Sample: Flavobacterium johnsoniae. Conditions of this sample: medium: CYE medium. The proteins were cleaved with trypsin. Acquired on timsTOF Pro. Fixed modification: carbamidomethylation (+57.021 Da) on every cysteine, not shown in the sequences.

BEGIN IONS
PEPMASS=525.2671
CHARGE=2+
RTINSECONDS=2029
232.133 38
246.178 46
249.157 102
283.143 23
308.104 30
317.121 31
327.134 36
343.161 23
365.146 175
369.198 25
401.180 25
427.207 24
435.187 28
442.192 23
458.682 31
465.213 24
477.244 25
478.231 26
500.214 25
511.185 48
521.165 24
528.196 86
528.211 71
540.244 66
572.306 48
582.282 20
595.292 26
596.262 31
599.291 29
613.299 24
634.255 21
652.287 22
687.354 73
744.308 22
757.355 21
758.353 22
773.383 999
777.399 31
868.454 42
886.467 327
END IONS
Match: YLSNYYVK
Est. probability: 99%
PTMs: none
Formula: C51H72N10O14
Mass error: -3.1 ppm
Bond coverage: 4 of 7
Measured neutral mass: 1048.520 Da
Stretches of unproven order: S3-N4, V7-K8
Peaks accounted for:
246.178 → y2
572.306 → y4
773.383 → y6
886.467 → y7
478.231 → b4
868.454 → y7-H2O
249.157 → a2
327.134 → YY internal
365.146 → SNY internal
528.211 → SNYY internal
540.244 → NYYV internal